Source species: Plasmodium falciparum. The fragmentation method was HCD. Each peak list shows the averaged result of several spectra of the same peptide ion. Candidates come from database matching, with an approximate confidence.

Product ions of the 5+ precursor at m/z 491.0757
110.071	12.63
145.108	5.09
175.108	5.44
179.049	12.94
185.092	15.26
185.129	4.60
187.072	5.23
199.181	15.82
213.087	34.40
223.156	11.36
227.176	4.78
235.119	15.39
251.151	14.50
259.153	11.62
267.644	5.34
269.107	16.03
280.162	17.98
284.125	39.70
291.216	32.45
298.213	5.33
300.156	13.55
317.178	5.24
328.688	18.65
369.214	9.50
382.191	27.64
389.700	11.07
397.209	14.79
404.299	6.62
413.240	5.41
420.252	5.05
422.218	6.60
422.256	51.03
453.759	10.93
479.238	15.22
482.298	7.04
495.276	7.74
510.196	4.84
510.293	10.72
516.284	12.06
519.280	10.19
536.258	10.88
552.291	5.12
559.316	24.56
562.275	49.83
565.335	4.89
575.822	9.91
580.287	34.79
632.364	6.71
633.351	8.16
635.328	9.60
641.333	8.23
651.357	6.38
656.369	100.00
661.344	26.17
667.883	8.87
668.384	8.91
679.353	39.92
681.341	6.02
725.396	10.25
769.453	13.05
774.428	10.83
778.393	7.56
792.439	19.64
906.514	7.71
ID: (+144.10)-NYGTVLIPDALLMHLPHMK(+144.10)
Match confidence: 0.99
Mods: an iTRAQ 4-plex tag on the N-terminus and an iTRAQ 4-plex tag on K19; Molecular formula: C107[13C]6H183N27[15N]2O27S2; Calculated monoisotopic mass: 2450.3422 Da; Bonds covered: 18 of 18
Fragment assignments: 291.216 y1 | 422.256 y2 | 559.316 y3 | 280.162 y3 2+ | 656.369 y4 | 328.688 y4 2+ | 769.453 y5 | 906.514 y6 | 453.759 y6 2+ | 519.280 y7 2+ | 575.822 y8 2+ | 632.364 y9 2+ | 667.883 y10 2+ | 725.396 y11 2+ | 516.284 y12 3+ | 259.153 b1 | 422.218 b2 | 479.238 b3 | 580.287 b4 | 679.353 b5 | 792.439 b6 | 562.275 b4-H2O | 661.344 b5-H2O | 774.428 b6-H2O | 552.291 a4 | 651.357 a5 | 185.092 int(PD-CO) | 185.129 int(AL) | 187.072 int(DA) | 199.181 int(LI-CO) | 213.087 int(PD) | 223.156 int(HL-CO) | 227.176 int(LI) | 235.119 int(PH) | 251.151 int(HL) | 269.107 int(MH) | 284.125 int(PDA) | 298.213 int(ALL) | 300.156 int(DAL) | 382.191 int(LMH) | 397.209 int(IPDA) | 413.240 int(DALL) | 495.276 int(LLMH) | 510.293 int(PDALL) | 641.333 int(PDALLM) | 110.071 Imm-H | 145.108 intact tag | 668.384 y10 2+ 13C